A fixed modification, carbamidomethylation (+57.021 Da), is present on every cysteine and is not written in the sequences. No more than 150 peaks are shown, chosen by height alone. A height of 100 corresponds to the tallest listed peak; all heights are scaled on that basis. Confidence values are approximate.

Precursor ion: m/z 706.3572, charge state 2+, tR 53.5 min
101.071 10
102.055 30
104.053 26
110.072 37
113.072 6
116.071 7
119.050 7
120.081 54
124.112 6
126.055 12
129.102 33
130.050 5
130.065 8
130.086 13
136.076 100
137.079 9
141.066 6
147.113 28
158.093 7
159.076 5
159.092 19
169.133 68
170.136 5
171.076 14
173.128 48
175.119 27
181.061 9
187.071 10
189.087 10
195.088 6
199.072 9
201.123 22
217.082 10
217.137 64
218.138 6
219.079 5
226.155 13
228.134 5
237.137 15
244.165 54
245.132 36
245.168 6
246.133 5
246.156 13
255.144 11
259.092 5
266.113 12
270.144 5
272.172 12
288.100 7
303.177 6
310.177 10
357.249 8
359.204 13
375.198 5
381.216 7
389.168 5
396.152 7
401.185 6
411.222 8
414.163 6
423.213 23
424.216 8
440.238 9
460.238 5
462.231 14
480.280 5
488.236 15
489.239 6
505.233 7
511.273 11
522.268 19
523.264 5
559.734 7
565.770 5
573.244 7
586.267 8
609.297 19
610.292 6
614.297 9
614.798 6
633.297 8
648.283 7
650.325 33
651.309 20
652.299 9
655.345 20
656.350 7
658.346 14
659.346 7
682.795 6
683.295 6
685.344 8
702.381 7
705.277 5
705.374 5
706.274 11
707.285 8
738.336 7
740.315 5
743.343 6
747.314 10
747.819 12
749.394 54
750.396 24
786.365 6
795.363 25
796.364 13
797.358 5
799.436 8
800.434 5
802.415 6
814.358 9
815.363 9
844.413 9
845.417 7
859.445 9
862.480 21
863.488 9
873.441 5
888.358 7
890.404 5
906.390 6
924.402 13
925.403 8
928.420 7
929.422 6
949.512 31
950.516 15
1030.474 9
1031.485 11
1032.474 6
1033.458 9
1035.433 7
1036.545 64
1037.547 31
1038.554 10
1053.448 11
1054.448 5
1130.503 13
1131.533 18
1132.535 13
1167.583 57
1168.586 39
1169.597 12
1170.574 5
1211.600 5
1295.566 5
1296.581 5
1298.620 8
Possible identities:
1. LMMSSIVQYSPR 99%
Modified residues: none
Elemental formula: C61H102N16O18S2
Precursor error: -0.1 ppm
Matched intensity: 37%
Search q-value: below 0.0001
Taxon: Ovis aries
Fragment assignments:
- 136.076: imm Y
- 217.137: a2
- 1036.545: y9
- 1167.583: y10
- 749.394: y6
- 1168.586: y10 13C
- 245.132: b2
- 650.325: y5
- 1037.547: y9 13C
- 949.512: y8
- 175.119: y1
- 104.053: imm M
- 750.396: y6 13C
- 862.480: y7
- 522.268: y4
- 950.516: y8 13C
- 359.204: y3
- 272.172: y2
- 1169.597: y10 13C2
- 255.144: y2-NH3
- 101.071: imm Q
- 1038.554: y9 13C2
- 863.488: y7 13C
- 137.079: imm Y 13C
- 1298.620: y11
- 633.297: y5-NH3
- 158.093: y1-NH3
- 218.138: a2 13C
- 375.198: y6(2+)
- 246.133: b2 13C

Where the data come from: Organism: Ovis aries. Experimental condition: strain: hair sheep. Digest: trypsin. The mass spectrometer used for acquisition was Q Exactive Plus.